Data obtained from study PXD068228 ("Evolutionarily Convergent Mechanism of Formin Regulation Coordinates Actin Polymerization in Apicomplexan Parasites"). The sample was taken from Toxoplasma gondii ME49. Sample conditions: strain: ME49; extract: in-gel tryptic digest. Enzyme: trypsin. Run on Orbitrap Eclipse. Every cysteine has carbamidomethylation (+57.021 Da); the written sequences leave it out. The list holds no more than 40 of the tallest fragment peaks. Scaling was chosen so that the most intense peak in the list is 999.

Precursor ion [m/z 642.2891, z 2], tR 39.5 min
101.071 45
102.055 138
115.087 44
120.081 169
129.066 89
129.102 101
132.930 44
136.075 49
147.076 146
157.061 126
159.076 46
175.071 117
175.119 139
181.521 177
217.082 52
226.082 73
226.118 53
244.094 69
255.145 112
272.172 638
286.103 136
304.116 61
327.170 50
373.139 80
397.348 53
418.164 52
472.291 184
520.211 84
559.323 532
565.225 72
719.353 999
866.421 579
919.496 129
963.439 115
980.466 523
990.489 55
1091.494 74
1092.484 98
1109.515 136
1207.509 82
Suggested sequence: SSENFCSSIPR (confidence 99%)
Molecular formula: C52H82N16O20S
Monoisotopic mass: 1282.5612 Da
Precursor mass error: +1.9 ppm
Bond coverage: 8 of 10
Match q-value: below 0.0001
Source protein: Proteophosphoglycan PPG1 (PPG1, A0A125YQC7)
Species: Toxoplasma gondii
Neutral mass: 1282.564 Da
Fragment assignments: 175.119 [y1], 272.172 [y2], 472.291 [y4], 559.323 [y5], 719.353 [y6], 866.421 [y7], 980.466 [y8], 1109.515 [y9], 175.071 [b2], 304.116 [b3], 418.164 [b4], 565.225 [b5], 255.145 [y2-NH3], 963.439 [y8-NH3], 1091.494 [y9-H2O], 1092.484 [y9-NH3], 157.061 [b2-H2O], 286.103 [b3-H2O], 147.076 [a2], 217.082 [SE internal], 226.082 [EN-H2O internal], 244.094 [EN internal], 102.055 [imm E], 120.081 [imm F]